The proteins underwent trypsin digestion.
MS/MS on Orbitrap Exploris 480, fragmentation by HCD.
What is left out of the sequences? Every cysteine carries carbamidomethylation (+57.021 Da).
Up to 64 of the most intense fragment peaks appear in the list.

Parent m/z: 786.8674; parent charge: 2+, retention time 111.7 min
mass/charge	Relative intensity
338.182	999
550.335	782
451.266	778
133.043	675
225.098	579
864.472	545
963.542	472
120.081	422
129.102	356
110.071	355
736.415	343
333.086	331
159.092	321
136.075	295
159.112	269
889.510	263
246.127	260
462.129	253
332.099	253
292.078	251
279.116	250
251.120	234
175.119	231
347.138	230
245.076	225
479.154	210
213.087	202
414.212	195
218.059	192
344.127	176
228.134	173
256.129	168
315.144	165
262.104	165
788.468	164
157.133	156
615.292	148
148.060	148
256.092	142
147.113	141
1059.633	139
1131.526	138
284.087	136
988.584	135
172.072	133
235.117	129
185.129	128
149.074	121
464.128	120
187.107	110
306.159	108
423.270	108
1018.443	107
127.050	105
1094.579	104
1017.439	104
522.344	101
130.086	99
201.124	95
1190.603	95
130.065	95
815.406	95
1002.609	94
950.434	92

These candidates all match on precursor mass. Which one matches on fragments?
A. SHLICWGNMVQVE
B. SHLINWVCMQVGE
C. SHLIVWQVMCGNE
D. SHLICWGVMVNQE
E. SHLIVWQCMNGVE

C
Compare the matched b and y ions: 4 for A, 4 for B, 11 for C, 4 for D and 7 for E.

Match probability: 0.99
Fragment annotation: 338.18 (b3), 550.34 (b5), 451.27 (b4), 133.04 (imm(C(cam))), 225.10 (b2), 864.47 (b7), 963.54 (b8), 110.07 (imm(H)), 736.42 (b6), 159.09 (imm(W)), 462.13 (y4-NH3), 332.10 (int(CGN)), 292.08 (int(MC)), 245.08 (y2-NH3), 479.15 (y4), 414.21 (int(VWQ)), 218.06 (int(CG)), 228.13 (int(QV)), 315.14 (int(WQ)), 262.10 (y2), 148.06 (y1), 172.07 (int(GN)), 423.27 (a4), 1094.58 (b9), 522.34 (a5)